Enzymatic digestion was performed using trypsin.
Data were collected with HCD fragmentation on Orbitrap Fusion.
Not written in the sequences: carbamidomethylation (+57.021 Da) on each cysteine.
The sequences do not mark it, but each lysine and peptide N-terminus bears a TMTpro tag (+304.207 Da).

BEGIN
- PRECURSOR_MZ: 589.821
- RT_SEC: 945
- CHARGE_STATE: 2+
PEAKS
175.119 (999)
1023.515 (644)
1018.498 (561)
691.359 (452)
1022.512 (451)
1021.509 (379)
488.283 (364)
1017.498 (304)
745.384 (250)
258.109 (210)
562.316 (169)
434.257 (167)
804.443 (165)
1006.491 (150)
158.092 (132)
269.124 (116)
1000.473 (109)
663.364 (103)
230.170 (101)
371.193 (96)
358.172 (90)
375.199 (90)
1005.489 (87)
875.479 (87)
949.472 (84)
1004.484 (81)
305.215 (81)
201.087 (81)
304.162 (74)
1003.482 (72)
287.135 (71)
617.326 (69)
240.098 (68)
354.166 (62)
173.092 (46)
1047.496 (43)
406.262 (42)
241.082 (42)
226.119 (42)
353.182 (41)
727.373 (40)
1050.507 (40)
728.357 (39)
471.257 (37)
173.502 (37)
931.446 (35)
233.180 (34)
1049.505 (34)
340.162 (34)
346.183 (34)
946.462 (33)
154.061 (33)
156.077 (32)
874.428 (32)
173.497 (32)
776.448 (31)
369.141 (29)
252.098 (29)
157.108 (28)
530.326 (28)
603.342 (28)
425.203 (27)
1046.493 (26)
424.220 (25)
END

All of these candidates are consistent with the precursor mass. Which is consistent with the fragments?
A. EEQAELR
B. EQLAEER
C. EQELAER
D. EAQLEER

Select C (EQELAER). Matched fragment ions of the b and y series: 5 for A, 7 for B, 11 for C and 5 for D.

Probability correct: 99%
Marked peaks: y1-18 = 157.108; y1-17 = 158.092; int(AE-28) = 173.092; y1 = 175.119; int(AE) = 201.087; int(QE-18) = 240.098; int(QE) = 258.109; y2-17 = 287.135; y2 = 304.162; whole tag = 305.215; int(QEL-18) = 353.182; y3-17 = 358.172; int(QEL) = 371.193; y3 = 375.199; a1 = 406.262; b1 = 434.257; y4-17 = 471.257; y4 = 488.283; b2 = 562.316; y5 = 617.326; a3 = 663.364; b3 = 691.359; y6-18 = 727.373; y6-17 = 728.357; y6 = 745.384; a4 = 776.448; b4 = 804.443; b5 = 875.479